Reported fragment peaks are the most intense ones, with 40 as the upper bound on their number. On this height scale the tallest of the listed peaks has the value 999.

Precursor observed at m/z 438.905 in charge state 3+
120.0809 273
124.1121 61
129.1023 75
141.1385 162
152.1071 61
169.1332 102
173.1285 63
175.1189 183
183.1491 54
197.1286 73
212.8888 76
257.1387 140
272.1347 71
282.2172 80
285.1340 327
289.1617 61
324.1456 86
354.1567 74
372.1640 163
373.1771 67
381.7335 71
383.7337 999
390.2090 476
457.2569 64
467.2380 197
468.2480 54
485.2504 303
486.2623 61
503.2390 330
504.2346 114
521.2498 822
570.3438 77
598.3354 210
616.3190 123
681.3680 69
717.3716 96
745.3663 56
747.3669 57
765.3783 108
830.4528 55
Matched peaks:
y1 +R 175.12
y2 +N 289.16
y3 +T 390.21
y4 +M 521.25
y6 +T[Dehydrated]I 717.37
y7 +L 830.45
b2 +HF 285.13
b3 +S 372.16
b4 +L 485.25
b5 +L 598.34
b6 +T[Dehydrated] 681.37
y2-NH3 272.13
y4-H2O 503.24
y5-H2O 616.32
b3-H2O 354.16
b4-H2O 467.24
a2 257.14
a4 457.26
a5 570.34
int. LT[Dehydrated]-CO 169.13
int. LT[Dehydrated] 197.13
Imm-F 120.08
Rank 1: HFSLLT[Dehydrated]IMTNR, probability 0.50; or none of these, probability 0.50
Observed mass: 1313.693 Da

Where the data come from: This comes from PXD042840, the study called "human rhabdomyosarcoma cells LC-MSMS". The sample under study is from Homo sapiens. The sample: strain: RD cell line; EV-A71 strain H; material: cells; medium: DMEM with 2% FBS; treatment: EV-A71 infection + vehicle (PBS); dose: MOI 0.01; time: 24 h. Proteins were proteolysed with trypsin. Instrument: Q Exactive HF (fragmentation by HCD).